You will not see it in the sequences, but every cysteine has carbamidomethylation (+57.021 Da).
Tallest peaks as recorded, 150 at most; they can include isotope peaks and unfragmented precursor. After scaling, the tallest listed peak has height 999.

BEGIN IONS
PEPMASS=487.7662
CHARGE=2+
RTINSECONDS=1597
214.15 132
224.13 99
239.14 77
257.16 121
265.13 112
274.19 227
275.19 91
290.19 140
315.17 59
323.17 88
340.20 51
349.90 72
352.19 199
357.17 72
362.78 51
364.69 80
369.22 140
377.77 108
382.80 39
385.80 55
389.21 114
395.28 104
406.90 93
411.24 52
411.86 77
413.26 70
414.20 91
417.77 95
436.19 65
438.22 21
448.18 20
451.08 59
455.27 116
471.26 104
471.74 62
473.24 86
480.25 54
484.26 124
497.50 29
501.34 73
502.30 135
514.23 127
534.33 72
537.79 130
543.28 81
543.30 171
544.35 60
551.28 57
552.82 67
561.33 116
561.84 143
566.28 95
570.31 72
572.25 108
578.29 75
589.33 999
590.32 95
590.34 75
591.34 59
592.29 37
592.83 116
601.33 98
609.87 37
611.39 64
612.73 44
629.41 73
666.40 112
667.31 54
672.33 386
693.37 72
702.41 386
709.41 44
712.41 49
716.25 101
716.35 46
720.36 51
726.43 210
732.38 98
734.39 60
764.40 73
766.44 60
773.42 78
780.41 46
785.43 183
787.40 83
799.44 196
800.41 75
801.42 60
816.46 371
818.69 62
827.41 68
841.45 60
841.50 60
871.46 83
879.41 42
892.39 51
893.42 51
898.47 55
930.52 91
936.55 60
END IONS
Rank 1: SANISIDVR, 99%
PTMs: none; Intensity explained: 28%; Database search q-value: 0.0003; Order not fixed by the main ion series: S1-A2
Interpreted peaks:
274.19 → y2
389.21 → y3
502.30 → y4
589.33 → y5
702.41 → y6
816.46 → y7
473.24 → b5
800.41 → b8
257.16 → y2-NH3
799.44 → y7-NH3
315.17 → NIS internal
275.19 → y2 13C

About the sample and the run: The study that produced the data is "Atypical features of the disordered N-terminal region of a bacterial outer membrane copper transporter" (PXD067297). In terms of species, the sample is from Caulobacter vibrioides NA1000. Conditions of this sample: strain: NA1000; medium: PYE. The protease here was trypsin. The instrument in this experiment was timsTOF Pro.